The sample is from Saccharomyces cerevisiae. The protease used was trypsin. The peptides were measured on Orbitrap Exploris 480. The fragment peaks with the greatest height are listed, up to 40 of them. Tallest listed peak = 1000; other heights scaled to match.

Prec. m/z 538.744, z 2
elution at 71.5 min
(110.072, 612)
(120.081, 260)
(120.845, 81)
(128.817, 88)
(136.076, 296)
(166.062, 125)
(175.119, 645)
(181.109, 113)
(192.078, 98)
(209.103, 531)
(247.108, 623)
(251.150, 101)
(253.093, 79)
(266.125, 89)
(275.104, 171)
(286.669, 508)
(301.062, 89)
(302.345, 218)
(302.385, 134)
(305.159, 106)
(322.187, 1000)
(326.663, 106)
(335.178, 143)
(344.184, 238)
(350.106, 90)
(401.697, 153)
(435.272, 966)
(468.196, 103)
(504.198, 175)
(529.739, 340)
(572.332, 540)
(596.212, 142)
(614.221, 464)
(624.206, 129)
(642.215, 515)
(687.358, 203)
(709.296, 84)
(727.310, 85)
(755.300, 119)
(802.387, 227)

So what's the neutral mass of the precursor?
Using (m/z − 1.00728) × 2, the mass is 1075.473 Da.

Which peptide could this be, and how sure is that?
(-17.03)-QYDDHLFR [0.99]

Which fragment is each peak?
imm(H) 110.072, imm(F) 120.081, imm(Y) 136.076, y1 175.119, a2 247.108, int. HL 251.150, int. DH 253.093, b2 275.104, y4²⁺ 286.669, y2-NH3 305.159, y2 322.187, y5-H2O²⁺ 335.178, y5²⁺ 344.184, y6²⁺ 401.697, y3 435.272, parent-H2O²⁺ 529.739, y4 572.332, a5 614.221, b5-H2O 624.206, b5 642.215, y5 687.358, a6 727.310, b6 755.300, y6 802.387

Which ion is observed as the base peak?
m/z 322.187 = y2; the last 2 residues (FR), charge 1+.

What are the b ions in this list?
b2, b5 and b6.

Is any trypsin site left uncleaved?
Missed sites: 0.